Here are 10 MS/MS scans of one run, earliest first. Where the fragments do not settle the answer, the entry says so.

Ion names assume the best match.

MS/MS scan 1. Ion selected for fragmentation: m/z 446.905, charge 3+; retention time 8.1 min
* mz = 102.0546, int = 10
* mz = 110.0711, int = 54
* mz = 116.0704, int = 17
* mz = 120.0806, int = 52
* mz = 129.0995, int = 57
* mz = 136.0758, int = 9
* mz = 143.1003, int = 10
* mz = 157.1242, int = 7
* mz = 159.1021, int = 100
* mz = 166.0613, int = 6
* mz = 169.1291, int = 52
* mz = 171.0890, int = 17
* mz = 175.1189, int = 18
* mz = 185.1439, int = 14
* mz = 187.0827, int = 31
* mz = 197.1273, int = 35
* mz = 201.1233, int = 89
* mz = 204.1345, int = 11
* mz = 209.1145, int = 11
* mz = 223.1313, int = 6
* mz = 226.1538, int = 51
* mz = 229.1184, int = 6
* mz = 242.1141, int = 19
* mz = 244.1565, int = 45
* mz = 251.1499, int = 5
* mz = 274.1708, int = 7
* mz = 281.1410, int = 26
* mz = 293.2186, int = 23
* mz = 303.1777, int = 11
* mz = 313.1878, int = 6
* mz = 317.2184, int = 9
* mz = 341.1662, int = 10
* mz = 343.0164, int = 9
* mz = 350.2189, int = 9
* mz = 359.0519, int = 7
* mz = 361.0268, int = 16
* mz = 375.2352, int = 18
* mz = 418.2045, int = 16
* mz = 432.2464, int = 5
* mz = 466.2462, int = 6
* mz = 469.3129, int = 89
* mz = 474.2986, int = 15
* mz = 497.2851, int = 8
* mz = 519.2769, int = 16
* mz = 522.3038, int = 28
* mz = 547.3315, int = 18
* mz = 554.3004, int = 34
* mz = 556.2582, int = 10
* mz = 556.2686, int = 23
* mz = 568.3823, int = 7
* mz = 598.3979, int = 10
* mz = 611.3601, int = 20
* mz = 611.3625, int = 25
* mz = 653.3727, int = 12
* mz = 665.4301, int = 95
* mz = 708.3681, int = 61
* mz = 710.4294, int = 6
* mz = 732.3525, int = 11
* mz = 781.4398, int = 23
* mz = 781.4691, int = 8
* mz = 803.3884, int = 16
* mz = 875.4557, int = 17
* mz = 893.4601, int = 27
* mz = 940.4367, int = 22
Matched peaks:
y2 +GK: 204.1345
y3 +L: 317.2184
y4 +D: 432.2464
y7 +GQD: 732.3525
y8 +A: 803.3884
b2 +TV: 201.1233
immonium H: 110.0711
Sequence: TVVVHAGQDDLGK (high)

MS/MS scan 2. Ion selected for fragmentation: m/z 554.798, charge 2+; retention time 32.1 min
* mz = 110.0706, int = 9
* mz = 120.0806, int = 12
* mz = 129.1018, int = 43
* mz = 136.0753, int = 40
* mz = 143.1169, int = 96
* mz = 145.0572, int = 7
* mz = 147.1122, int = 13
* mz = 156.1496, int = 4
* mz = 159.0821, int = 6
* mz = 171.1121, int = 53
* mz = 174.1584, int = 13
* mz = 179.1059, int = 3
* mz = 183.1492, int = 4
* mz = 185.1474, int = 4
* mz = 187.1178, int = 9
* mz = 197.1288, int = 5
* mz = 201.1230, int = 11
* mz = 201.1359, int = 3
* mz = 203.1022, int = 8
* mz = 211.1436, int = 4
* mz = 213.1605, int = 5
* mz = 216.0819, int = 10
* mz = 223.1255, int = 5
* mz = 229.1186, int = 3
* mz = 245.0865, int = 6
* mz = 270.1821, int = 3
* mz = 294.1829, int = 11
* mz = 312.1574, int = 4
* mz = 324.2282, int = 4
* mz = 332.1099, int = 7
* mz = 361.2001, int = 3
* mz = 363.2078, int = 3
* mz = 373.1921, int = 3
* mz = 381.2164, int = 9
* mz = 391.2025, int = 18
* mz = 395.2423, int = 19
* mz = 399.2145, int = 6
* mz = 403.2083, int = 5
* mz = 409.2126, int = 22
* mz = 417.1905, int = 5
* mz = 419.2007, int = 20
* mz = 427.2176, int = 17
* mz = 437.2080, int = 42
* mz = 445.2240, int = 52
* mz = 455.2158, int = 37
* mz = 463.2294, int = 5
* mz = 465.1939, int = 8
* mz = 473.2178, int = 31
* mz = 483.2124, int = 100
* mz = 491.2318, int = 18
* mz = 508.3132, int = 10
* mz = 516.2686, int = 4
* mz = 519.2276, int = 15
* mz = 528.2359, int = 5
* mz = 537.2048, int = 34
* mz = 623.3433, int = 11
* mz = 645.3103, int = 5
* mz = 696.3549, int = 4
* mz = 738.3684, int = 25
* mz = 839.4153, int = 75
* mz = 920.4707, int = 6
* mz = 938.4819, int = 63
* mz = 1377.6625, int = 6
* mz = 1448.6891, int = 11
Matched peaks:
y1 +K: 147.1122
y2 +F: 294.1829
y4 +LT: 508.3132
y5 +D: 623.3433
y6 +D: 738.3684
y7 +T: 839.4153
y8 +V: 938.4819
b2 +AV: 171.1121
b3 +V: 270.1821
y1-H2O: 129.1018
y8-H2O: 920.4707
b7-H2O: 696.3549
a2: 143.1169
int. TDD: 332.1099
immonium F: 120.0806
Sequence: AVVTDDLTFK (very high)

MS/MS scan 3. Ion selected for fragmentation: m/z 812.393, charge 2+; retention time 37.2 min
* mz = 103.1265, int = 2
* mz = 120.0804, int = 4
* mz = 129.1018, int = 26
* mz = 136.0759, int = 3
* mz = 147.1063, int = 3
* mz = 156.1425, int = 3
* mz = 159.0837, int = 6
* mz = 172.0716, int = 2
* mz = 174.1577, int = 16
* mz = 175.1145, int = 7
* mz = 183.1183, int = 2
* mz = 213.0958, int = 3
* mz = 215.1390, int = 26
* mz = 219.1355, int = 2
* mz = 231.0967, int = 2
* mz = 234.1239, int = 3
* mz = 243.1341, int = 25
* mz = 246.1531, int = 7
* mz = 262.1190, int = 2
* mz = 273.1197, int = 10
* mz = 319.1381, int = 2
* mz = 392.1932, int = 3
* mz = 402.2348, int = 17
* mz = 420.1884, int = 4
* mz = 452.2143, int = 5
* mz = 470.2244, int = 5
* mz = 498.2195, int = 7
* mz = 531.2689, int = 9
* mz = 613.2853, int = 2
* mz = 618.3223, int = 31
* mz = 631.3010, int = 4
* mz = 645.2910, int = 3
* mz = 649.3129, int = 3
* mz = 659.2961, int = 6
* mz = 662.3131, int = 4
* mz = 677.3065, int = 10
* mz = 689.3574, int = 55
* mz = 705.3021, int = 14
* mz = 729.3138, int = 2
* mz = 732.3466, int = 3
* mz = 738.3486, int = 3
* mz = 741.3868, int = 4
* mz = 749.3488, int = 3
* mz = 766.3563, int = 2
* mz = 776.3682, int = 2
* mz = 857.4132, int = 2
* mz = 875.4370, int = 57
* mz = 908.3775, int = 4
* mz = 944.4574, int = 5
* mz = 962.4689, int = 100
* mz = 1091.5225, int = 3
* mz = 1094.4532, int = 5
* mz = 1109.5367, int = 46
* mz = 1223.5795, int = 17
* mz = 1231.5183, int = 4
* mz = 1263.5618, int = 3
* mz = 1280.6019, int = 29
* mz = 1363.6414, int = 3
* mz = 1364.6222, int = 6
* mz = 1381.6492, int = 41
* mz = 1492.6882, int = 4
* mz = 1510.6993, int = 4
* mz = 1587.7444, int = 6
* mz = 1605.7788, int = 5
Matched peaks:
y2 +AR: 246.1531
y6: 618.3223
y7 +A: 689.3574
y8 +W: 875.4370
y9 +S: 962.4689
y10 +F: 1109.5367
y11 +N: 1223.5795
y12 +G: 1280.6019
y13 +T: 1381.6492
y14 +E: 1510.6993
b2 +IE: 243.1341
b6: 662.3131
b7 +S: 749.3488
y9-H2O: 944.4574
y10-H2O: 1091.5225
y13-H2O: 1363.6414
y13-NH3: 1364.6222
y14-H2O: 1492.6882
b5-NH3: 498.2195
b6-NH3: 645.2910
a2: 215.1390
int. GN: 172.0716
int. ET: 231.0967
int. NF-CO: 234.1239
int. NF: 262.1190
int. TGN: 273.1197
int. GNF: 319.1381
int. TGNF: 420.1884
immonium F: 120.0804
Sequence: IETGNFSWASEGVAR (very high)

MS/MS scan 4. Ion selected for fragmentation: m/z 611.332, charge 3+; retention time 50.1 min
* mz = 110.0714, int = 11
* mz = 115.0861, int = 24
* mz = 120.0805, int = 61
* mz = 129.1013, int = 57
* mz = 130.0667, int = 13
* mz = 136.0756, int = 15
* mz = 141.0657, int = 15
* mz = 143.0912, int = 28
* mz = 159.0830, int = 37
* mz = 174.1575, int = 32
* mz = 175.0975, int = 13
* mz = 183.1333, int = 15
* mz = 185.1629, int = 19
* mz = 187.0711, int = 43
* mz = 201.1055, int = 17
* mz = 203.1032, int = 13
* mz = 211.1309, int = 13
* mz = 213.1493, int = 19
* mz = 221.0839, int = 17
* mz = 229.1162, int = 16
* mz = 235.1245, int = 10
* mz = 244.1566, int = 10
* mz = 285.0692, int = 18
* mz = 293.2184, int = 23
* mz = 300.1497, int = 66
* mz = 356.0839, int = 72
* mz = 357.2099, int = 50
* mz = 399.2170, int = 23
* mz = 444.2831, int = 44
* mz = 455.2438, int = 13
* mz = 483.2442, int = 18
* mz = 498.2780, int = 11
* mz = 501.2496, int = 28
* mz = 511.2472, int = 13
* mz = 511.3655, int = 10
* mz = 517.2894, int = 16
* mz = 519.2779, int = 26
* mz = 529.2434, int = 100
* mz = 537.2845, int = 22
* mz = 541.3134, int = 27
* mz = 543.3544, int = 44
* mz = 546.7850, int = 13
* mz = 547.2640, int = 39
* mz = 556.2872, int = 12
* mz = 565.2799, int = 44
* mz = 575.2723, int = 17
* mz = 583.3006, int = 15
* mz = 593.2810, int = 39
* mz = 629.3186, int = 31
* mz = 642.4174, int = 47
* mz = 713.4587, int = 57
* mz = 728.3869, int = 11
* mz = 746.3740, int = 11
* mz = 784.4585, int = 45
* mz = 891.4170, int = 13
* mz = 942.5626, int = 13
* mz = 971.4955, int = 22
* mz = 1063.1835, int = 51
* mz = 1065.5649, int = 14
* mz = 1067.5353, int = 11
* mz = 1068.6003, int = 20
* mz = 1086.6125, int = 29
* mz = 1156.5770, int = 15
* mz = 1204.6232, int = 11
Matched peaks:
y4: 444.2831
y5 +V: 543.3544
y6 +V: 642.4174
y7 +A: 713.4587
y10 +GTA: 942.5626
y12 +GS: 1086.6125
b2 +GE: 187.0711
b3 +L: 300.1497
b4 +V: 399.2170
b7 +EAF: 746.3740
y1-H2O: 129.1013
y12-H2O: 1068.6003
immonium F: 120.0805
Sequence: GELVEAFGSGTAAVVSPIK (very high)

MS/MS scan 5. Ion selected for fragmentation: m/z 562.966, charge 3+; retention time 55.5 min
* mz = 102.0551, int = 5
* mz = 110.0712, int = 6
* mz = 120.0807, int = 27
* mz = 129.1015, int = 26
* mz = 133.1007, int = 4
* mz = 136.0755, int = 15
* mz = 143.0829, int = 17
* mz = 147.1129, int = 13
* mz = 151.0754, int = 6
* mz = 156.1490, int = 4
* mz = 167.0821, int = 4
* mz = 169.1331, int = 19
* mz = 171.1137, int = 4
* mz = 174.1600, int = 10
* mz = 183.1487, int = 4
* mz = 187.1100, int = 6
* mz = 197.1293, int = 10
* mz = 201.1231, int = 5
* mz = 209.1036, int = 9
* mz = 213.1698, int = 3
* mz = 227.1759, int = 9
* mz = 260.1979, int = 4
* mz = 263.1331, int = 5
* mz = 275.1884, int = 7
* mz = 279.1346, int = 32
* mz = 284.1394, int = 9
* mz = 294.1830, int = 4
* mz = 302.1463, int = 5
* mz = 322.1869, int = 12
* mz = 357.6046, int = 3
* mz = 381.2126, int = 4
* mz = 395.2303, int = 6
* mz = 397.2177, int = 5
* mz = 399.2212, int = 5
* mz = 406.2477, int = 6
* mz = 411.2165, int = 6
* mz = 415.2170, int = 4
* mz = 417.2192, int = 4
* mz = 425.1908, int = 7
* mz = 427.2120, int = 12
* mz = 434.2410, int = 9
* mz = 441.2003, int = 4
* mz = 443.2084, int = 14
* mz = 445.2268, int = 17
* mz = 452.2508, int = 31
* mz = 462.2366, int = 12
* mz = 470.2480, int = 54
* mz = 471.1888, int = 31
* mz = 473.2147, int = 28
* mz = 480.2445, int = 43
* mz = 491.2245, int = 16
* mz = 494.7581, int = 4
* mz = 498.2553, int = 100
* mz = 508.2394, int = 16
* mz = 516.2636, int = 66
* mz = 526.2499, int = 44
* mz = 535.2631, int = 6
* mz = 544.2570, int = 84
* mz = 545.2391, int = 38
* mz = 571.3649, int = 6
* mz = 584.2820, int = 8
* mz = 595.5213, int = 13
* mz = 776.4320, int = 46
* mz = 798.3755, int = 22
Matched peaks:
y1 +K: 147.1129
y2 +F: 294.1830
y3 +T: 395.2303
y7: 776.4320
b2 +AH: 209.1036
b3 +L: 322.1869
b5 +FD: 584.2820
b7 +VD: 798.3755
y1-H2O: 129.1015
immonium H: 110.0712
immonium F: 120.0807
Sequence: AHLFDVDIPNGITFK (moderate); else AHLFDVDIPNIGTFK (very low)
Two adjacent residues could be the other way round.

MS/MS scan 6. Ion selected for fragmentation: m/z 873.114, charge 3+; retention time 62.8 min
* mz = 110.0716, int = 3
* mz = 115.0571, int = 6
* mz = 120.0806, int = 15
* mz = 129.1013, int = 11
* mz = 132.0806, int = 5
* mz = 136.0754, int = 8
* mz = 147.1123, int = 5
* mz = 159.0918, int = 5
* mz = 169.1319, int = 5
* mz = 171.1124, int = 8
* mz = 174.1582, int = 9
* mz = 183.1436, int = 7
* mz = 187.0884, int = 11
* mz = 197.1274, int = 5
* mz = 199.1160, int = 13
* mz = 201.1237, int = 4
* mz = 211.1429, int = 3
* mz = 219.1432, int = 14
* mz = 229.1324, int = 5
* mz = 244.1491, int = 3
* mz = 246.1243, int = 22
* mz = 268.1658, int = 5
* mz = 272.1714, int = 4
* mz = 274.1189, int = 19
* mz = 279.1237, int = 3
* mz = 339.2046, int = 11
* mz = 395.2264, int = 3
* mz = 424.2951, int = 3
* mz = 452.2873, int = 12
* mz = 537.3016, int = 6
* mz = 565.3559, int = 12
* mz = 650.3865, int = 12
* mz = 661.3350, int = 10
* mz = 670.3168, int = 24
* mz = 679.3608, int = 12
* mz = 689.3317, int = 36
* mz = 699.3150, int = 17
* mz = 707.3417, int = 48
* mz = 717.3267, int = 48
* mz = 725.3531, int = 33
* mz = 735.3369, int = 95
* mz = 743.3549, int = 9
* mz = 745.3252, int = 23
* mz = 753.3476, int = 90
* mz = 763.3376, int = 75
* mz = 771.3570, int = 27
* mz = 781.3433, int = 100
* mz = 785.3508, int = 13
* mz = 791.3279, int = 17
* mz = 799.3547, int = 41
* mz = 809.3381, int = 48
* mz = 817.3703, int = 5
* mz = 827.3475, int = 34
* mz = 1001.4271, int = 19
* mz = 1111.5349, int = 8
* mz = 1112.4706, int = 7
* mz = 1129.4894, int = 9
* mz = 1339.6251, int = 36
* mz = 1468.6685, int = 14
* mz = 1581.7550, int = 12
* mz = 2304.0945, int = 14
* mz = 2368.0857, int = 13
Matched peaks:
y1 +K: 147.1123
y8: 785.3508
y10 +SE: 1001.4271
y11 +Q: 1129.4894
y13 +PI: 1339.6251
y13++: 670.3168
y14 +E: 1468.6685
y15 +I: 1581.7550
b2 +SW: 274.1189
y1-H2O: 129.1013
y11-NH3: 1112.4706
a2: 246.1243
immonium H: 110.0716
immonium W: 159.0918
Sequence: SWPTPVAALIIEPIQSEGGDNHASK (high)

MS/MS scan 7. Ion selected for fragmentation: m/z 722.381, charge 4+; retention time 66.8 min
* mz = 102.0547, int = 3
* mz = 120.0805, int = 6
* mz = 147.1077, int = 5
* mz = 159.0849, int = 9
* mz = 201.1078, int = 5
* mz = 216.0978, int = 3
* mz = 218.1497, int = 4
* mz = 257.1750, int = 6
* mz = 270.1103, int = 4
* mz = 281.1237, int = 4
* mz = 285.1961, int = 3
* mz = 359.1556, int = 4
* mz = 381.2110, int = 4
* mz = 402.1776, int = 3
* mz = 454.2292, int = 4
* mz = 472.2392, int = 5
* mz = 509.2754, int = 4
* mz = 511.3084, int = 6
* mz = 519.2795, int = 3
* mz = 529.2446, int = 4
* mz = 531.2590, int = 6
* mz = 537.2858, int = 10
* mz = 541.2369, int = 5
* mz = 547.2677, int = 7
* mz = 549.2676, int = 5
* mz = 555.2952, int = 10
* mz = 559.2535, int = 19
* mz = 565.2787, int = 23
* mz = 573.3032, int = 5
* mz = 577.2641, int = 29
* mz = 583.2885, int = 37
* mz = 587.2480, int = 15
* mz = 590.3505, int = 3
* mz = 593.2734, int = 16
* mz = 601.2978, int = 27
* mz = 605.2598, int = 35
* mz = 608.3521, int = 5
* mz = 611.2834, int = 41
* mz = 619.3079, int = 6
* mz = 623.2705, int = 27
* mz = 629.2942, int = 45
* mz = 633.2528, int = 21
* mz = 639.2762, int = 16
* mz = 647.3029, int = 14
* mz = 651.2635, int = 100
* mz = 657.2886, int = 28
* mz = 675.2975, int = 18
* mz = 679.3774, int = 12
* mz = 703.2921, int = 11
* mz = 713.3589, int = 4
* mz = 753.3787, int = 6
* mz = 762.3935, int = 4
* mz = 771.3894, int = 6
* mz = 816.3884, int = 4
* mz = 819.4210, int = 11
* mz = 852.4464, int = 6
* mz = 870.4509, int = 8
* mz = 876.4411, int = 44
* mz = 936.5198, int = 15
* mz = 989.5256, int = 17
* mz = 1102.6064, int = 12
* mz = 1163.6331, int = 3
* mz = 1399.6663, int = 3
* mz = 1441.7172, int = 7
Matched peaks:
y2 +AK: 218.1497
y6: 590.3505
y8 +GD: 762.3935
y9 +G: 819.4210
y10 +G: 876.4411
y11 +I: 989.5256
y12 +I: 1102.6064
b4: 359.1556
b5 +L: 472.2392
b8 +LDA: 771.3894
b9 +V: 870.4509
b3-H2O: 270.1103
b5-H2O: 454.2292
b8-H2O: 753.3787
b9-H2O: 852.4464
immonium E: 102.0547
Sequence: GTEALLDAVVASSQAGNTVIIGGGDTATVAK (high)

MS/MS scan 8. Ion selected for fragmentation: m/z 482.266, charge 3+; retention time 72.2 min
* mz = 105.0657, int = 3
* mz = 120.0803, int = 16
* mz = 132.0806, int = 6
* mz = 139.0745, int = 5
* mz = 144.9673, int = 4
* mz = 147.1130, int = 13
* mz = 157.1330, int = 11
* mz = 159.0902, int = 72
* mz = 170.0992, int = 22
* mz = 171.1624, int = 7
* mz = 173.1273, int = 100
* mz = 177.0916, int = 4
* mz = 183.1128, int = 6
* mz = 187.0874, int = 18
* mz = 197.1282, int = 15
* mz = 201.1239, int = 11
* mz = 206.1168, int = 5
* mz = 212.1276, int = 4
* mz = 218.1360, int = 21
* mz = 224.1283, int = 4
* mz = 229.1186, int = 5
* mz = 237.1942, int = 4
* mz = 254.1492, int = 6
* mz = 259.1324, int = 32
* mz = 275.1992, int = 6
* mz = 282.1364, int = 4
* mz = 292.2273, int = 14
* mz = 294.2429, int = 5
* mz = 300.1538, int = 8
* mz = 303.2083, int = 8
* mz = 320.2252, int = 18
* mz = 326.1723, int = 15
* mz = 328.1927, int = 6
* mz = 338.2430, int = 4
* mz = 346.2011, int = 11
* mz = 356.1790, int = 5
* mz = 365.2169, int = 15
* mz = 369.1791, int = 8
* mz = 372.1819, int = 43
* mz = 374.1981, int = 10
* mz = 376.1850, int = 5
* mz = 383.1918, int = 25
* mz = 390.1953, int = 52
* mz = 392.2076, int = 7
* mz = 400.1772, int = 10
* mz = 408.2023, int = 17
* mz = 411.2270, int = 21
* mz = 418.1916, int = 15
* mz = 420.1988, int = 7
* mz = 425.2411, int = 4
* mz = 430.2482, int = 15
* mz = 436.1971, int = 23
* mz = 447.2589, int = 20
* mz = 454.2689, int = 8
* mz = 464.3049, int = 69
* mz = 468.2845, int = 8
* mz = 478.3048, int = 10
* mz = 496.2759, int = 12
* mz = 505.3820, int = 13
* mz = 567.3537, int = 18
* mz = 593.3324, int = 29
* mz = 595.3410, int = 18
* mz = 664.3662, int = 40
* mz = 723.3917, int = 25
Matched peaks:
y1 +K: 147.1130
y3 +FA: 365.2169
y3++: 183.1128
y4 +I: 478.3048
y5 +D: 593.3324
y6 +A: 664.3662
b2 +VP: 197.1282
b4 +VE: 425.2411
b6 +GI: 595.3410
y2-NH3: 201.1239
a6: 567.3537
int. EGI: 300.1538
int. PVE: 326.1723
int. DIF: 376.1850
int. PVEG: 383.1918
int. PVEGI: 496.2759
immonium F: 120.0803
immonium W: 159.0902
Sequence: VPVEGIWADIFAK (very high)

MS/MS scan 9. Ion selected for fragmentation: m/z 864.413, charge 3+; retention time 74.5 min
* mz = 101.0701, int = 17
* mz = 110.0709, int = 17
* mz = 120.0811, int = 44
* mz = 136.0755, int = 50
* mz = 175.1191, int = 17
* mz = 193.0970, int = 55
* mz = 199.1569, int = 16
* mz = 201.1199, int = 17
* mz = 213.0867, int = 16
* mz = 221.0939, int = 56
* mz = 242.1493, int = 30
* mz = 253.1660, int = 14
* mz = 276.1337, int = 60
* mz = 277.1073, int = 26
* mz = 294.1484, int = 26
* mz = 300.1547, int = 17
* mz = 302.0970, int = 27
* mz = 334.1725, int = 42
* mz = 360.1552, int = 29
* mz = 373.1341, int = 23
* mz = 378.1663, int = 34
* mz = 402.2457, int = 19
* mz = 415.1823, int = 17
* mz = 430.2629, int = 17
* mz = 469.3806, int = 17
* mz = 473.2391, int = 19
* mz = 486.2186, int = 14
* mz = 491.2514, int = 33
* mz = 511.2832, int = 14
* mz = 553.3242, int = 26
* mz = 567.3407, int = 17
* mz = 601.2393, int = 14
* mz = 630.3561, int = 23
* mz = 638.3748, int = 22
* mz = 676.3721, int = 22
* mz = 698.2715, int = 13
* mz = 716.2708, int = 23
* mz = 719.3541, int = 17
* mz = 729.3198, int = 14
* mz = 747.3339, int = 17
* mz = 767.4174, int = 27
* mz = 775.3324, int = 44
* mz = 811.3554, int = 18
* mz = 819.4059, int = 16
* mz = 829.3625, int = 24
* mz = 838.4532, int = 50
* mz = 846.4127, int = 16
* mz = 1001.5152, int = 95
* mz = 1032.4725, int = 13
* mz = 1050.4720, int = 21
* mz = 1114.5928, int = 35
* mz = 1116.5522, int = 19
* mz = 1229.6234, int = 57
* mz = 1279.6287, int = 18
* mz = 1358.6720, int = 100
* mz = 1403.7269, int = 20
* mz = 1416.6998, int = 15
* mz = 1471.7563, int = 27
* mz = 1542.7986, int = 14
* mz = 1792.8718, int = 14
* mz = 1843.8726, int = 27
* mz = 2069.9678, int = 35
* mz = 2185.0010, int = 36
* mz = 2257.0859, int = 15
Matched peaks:
y1 +R: 175.1191
y5: 567.3407
y6 +A: 638.3748
y7 +E: 767.4174
y8 +A: 838.4532
y9 +Y: 1001.5152
y10 +I: 1114.5928
y11 +D: 1229.6234
y12 +E: 1358.6720
y13 +I: 1471.7563
y14 +A: 1542.7986
y17 +DAD: 1843.8726
b2 +GY: 221.0939
b3 +L: 334.1725
a2: 193.0970
int. LAD: 300.1547
int. ADD: 302.0970
int. DADA: 373.1341
int. LADD: 415.1823
immonium H: 110.0709
immonium Y: 136.0755
Sequence: GYLADDIDADAIEDIYAEAHAAIR (very high)

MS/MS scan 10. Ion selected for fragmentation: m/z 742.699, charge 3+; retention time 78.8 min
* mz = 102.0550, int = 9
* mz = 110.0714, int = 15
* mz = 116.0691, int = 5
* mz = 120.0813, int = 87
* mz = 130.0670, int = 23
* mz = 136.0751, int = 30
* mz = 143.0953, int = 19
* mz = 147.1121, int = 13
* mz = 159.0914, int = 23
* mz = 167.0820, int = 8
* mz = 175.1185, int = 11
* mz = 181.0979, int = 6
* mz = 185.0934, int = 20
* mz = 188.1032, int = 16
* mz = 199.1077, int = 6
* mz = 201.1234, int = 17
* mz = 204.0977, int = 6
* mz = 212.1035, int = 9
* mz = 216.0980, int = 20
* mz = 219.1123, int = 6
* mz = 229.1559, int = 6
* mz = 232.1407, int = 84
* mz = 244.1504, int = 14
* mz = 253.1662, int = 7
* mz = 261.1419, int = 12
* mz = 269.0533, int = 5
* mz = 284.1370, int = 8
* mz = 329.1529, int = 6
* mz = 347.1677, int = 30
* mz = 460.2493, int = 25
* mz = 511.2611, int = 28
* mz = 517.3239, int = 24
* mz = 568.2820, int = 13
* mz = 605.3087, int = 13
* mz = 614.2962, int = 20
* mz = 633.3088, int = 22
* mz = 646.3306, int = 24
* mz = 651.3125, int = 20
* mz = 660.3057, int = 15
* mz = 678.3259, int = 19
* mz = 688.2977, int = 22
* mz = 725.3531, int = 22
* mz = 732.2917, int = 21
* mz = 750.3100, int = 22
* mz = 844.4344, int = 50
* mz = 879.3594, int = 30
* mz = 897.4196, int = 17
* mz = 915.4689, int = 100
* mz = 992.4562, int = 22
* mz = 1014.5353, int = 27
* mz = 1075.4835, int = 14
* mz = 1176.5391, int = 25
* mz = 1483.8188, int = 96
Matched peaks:
y1 +R: 175.1185
y2 +G: 232.1407
y3 +D: 347.1677
y4 +L: 460.2493
y5 +W: 646.3306
y7 +TP: 844.4344
y8 +A: 915.4689
y9 +V: 1014.5353
b7: 750.3100
y3-H2O: 329.1529
b7-H2O: 732.2917
b8-H2O: 879.3594
b9-H2O: 992.4562
int. TP-H2O: 181.0979
int. TN-CO: 188.1032
int. TP: 199.1077
int. TV: 201.1234
int. TN: 216.0980
int. PW: 284.1370
immonium F: 120.0813
immonium W: 159.0914
Sequence: DTNGSQFFITTVATPWLDGR (high); else NTNGSQFFITTVATPWLDGR isolated at M+1 (very low)
The evidence is split between these peptides.

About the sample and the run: Digestion was done with trypsin.